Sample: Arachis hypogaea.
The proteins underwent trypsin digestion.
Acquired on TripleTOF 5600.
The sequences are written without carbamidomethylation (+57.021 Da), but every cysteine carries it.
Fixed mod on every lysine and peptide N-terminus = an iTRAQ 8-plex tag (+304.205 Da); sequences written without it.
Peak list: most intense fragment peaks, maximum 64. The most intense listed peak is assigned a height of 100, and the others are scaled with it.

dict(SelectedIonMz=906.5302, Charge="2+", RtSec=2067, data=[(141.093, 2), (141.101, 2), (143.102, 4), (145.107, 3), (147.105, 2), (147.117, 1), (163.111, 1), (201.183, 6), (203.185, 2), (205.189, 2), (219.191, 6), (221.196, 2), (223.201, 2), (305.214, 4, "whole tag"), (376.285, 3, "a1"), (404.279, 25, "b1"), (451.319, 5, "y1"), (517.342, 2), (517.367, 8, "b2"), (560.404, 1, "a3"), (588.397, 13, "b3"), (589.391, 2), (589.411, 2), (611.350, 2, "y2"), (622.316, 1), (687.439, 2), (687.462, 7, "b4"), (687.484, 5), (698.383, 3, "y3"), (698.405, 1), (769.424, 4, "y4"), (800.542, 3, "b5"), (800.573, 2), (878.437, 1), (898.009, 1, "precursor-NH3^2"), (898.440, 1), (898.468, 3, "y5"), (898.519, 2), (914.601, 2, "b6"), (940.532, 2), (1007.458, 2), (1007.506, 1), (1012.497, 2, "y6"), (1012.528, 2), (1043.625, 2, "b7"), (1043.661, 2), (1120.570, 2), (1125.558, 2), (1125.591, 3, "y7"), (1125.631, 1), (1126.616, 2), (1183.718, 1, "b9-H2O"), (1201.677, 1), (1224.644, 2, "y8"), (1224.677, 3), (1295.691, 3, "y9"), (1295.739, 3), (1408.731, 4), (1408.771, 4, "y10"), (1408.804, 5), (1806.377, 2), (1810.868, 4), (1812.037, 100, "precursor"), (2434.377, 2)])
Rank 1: VLAVLNEASCK [0.99]
Modified residues: only the fixed ones
Backbone bonds with an ion: 10 of 10
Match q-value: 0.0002